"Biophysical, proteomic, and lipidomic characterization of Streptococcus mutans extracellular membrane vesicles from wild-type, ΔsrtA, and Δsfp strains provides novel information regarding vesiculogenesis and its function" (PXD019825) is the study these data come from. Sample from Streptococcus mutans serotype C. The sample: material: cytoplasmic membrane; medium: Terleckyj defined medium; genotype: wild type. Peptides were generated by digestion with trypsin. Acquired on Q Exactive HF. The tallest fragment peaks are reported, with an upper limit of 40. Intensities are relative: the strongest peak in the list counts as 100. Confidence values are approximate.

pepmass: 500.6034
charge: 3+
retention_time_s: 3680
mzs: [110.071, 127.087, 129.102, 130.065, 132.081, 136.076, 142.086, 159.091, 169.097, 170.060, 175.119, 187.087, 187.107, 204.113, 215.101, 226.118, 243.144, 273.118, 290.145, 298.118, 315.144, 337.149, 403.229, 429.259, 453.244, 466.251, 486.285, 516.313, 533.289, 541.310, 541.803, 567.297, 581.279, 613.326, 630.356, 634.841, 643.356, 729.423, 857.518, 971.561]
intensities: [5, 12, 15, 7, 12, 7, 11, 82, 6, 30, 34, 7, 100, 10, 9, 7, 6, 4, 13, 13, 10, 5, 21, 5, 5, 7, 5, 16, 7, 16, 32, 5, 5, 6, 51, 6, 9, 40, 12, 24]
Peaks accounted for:
- W immonium, 159.09
- y1, 175.12
- y2-NH3, 273.12
- y2, 290.15
- y3, 403.23
- y4, 516.31
- y9-H2O++, 541.80
- y5-H2O, 613.33
- y10-H2O++, 634.84
Interpretation: NVWQNKVDLIDR (90%)
Modifications: none
Taxon: Streptococcus mutans
Order not shown by the fragments: N1-D8